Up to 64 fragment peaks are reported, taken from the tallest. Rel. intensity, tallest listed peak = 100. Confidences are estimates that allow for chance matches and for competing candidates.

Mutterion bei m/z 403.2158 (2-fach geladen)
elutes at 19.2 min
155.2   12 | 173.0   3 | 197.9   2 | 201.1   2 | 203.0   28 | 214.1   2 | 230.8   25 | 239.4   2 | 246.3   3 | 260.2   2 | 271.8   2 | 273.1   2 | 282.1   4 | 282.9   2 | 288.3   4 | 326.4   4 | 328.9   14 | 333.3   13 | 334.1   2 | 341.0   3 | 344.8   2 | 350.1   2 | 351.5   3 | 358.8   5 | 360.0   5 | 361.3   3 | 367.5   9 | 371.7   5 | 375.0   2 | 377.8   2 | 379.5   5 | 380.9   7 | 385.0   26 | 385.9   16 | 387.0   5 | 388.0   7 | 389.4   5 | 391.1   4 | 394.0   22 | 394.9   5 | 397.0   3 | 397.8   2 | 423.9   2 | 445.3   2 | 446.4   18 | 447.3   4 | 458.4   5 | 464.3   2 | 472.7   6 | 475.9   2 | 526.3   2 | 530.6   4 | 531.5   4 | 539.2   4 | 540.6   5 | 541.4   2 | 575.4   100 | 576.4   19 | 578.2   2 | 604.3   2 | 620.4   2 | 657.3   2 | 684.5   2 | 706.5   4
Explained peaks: y(2) +AR at 246.3, y(3) +S at 333.3, y(4) +I at 446.4, y(5) +E at 575.4, y(6) +M at 706.5, a(2) at 203.0, y(4) iso1 at 447.3, y(5) iso1 at 576.4
Candidate peptides: {"VMEISAR": 0.90}
Modified residues: none
Molecular formula: C33H60N10O11S
Precursor mass error: +0.8 ppm
Cleavages seen: 5 of 6
Protein: Cobalamin synthesis protein P47K (CPZ25_018440, A0A4P9CC71)
Organism: Eubacterium maltosivorans
Observed mass: 804.417 Da
Order not shown by the fragments: A6-R7

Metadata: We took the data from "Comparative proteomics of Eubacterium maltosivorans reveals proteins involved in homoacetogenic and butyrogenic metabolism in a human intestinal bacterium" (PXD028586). The material is from Eubacterium maltosivorans. Conditions of this sample: material: cells; time: late exponential phase. Digestion: trypsin. Setup: LTQ Orbitrap, CID. Fragment m/z values are accurate only to about 0.5.